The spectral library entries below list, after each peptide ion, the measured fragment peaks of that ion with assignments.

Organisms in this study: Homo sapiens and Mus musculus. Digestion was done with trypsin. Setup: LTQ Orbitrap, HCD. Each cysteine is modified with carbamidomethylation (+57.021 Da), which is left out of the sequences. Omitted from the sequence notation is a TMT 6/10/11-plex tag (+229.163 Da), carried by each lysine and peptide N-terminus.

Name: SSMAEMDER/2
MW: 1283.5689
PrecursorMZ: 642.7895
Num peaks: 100
110.071 29
112.087 7 imm R-NH3
115.086 6
116.071 7
136.076 4
154.061 3
155.082 3
157.108 3 y1-H2O
158.092 15 y1-NH3
167.081 3
172.071 3
173.149 7
175.119 67 y1
175.156 3
176.160 4
178.346 31
178.353 11
183.076 3 int AE-H2O
186.087 4
186.152 7
188.159 9
188.165 3
201.087 5 int AE
217.082 4 int DE-CO
219.079 3 int SM
226.081 3
226.118 7
227.102 7
228.097 3
230.170 60 intact tag
230.176 6
241.129 3
244.093 3
244.129 4
245.076 5 int DE
247.075 3 int MD
247.196 3
248.180 8
249.098 3
252.097 4
267.109 3
269.124 11
273.212 3
274.103 3
286.151 8 y2-H2O
287.135 13 y2-NH3
289.207 7 a1
304.161 100 y2
310.139 3
317.202 10 b1
326.182 4
331.218 6
332.127 3 int MAE
345.197 4
358.228 3
359.213 8
376.239 6 a2
376.276 12
384.150 4
386.205 6
402.161 4 y3-NH3
404.234 16 b2
416.234 17
429.219 4
441.721 7
445.259 3
447.311 5
499.271 3
501.323 11
504.334 4
507.280 8 a3
517.280 6
529.318 14
533.202 3 y4-NH3
535.274 22 b3
550.226 7 y4
578.316 6 a4
600.381 3
601.384 5
606.310 23 b4
616.311 10
671.350 4
707.357 9 a5
715.424 4
721.324 4
728.373 3
735.352 36 b5
738.350 4
750.305 3 y6
827.433 5
829.419 4
866.392 4 b6
881.344 4 y7
898.475 3
968.377 4 y8
981.417 19 b7
1055.407 3
1126.443 7
1129.458 3
1130.451 8
How sure: 99%

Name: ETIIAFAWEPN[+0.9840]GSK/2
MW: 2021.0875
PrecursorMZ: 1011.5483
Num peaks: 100
110.071 12
120.080 12 imm F
136.075 8
158.092 3
159.091 14 imm W
173.149 6
175.118 9
175.155 3
176.159 6
178.345 53
178.352 58
185.092 4 int PN[+0.9840]-CO
186.152 7
187.143 3 int TI-CO
188.159 10
188.165 4
197.128 3 int TI-H2O
199.071 3
213.086 5 int PN[+0.9840]
215.139 4 int TI
219.112 3 int AF
226.118 3
227.102 3 int EP
227.174 3 int II
229.166 3
230.169 100 intact tag
230.176 9
240.097 3
248.180 13
258.108 4
259.092 3
290.149 3 int AFA
313.243 3
315.259 5
316.129 3 int WE
326.171 3
328.113 6
329.238 3
331.218 13 a1
343.253 8
359.212 33 b1
376.275 41 y1
403.232 3 int IAFA
416.234 11
432.266 12 a2
442.250 7 b2-H2O
447.312 11
460.260 66 b2
463.308 5 y2
471.311 3
488.254 7
502.319 3 y3-H2O
505.318 4
512.258 3
520.329 83 y3
527.338 3
529.317 7
545.349 29 a3
555.334 10 b3-H2O
573.344 74 b3
574.281 4
578.286 4
589.348 5
608.333 3
615.367 3
618.328 3 y4-NH3
635.321 4
635.356 14 y4
645.338 3
658.432 9 a4
686.428 58 b4
706.359 8
713.436 5
714.396 8 y5-H2O
729.467 5 a5
732.408 68 y5
757.464 70 b5
793.392 7
843.439 9 y6-H2O
861.449 9 y6
876.428 4
876.536 12 a6
895.439 4
904.532 37 b6
918.530 5
939.533 4
963.465 3
966.541 4
975.569 25 b7
1026.469 4
1036.462 3
1038.592 3
1047.527 10 y7
1054.472 7
1118.562 6 y8
1133.653 3 a8
1161.653 4 b8
1265.633 4 y9
1290.689 5 b9
1336.665 5 y10
How sure: 99%

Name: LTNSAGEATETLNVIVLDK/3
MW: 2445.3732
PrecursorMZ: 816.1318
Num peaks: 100
110.071 33
120.081 11
155.081 6
159.076 6
173.092 5
173.149 5
175.119 10
178.350 14
183.149 5
185.165 7
186.123 7
187.071 14
187.144 7
197.128 6
201.123 6
213.087 13
213.159 5
214.118 7
215.139 8
216.098 6 int SAG
223.155 6
228.134 7
230.170 81 intact tag
231.097 7
245.077 7
248.180 8
251.150 11
257.139 6
258.108 5 int AGE
285.134 5
294.156 26
314.134 13
315.259 5 a1
316.114 6
327.202 6 int LNV
329.182 5 int TLN
343.254 13 b1
376.276 100 y1
376.711 8
387.221 6
403.146 9
416.234 19
444.302 5 b2
451.742 9
459.313 21
487.762 5
491.302 34 y2
513.287 6
523.312 11
528.780 7
538.288 6
558.345 10 b3
572.397 27
584.361 8
592.803 5
593.303 7
604.387 35 y3
612.355 35
634.819 5
635.320 6
636.395 14
645.376 18 b4
671.466 11
681.377 9
699.388 18 b5-NH3
703.455 32 y4
716.414 31 b5
728.487 5
735.464 6
758.425 11
770.424 14
772.513 16
773.435 26 b6
836.510 7
874.483 7 a7
885.597 7
899.468 10
902.478 39 b7
945.515 14 a8
946.517 15 a8 iso1
973.515 27 b8
1014.494 52
1027.522 7
1028.522 9
1030.653 5
1045.549 5
1056.553 6 b9-H2O
1074.563 8 b9
1075.565 9 b9 iso1
1100.686 7
1127.577 8
1184.599 20
1191.616 7
1192.618 15
1203.605 7 b10
1204.609 10 b10 iso1
1286.640 6 b11-H2O
1287.643 12
1338.682 6
1339.686 18
How sure: 99%

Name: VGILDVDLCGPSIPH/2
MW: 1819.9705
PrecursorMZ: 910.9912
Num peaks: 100
110.071 23 imm H
120.081 6
133.043 6 imm C(cam)
136.076 6
155.081 5 int GP
156.077 64 y1
157.097 5 int PS-CO
166.061 3
167.081 5 int PS-H2O
171.112 2 int GI
173.149 2
175.119 4
176.159 2
178.345 13
178.352 24
181.097 3
185.092 5 int PS
187.107 2 int DV-CO
191.129 3
195.076 2
197.128 3
199.107 3
201.123 3 int SI
207.124 5
212.103 2
213.086 2
215.102 3 int DV
218.059 4 int CG
224.103 7 int GPS-H2O
226.118 2
227.102 3
229.118 4 int LD
230.170 47 intact tag
235.119 76 y2-H2O
240.134 3
242.113 8 int GPS
244.093 2
248.180 10
253.129 62 y2
258.144 4
270.181 2
280.167 3
298.139 4
301.243 9 a1
312.155 2
315.260 3
329.239 15 b1
330.129 4 int DVD
343.254 4
345.196 2
359.212 2
376.275 13
384.133 5
386.260 15 b2
402.219 2
413.765 2
430.250 3
443.213 3 int LDVD
463.307 3
471.349 9 a3
473.329 4
499.345 27 b3
543.333 5
559.307 5
560.360 10
584.433 3 a4
587.819 7
589.319 4
601.817 5
612.428 19 b4
642.400 3
645.340 3
655.469 2
657.377 6
672.410 3
727.455 84 b5
744.408 5
770.460 2
798.528 5 a6
826.523 18 b6
843.552 3
857.490 6
869.564 2
899.503 3
941.549 100 b7
970.575 4
1026.638 6 a8
1053.642 2
1054.633 32 b8
1088.565 3
1089.570 3
1123.651 6
1180.672 3
1186.668 11 a9
1214.663 19 b9
1271.683 18 b10
1427.773 5 a12
1437.758 8 b12-H2O
1455.767 6 b12
1540.859 3
How sure: 99%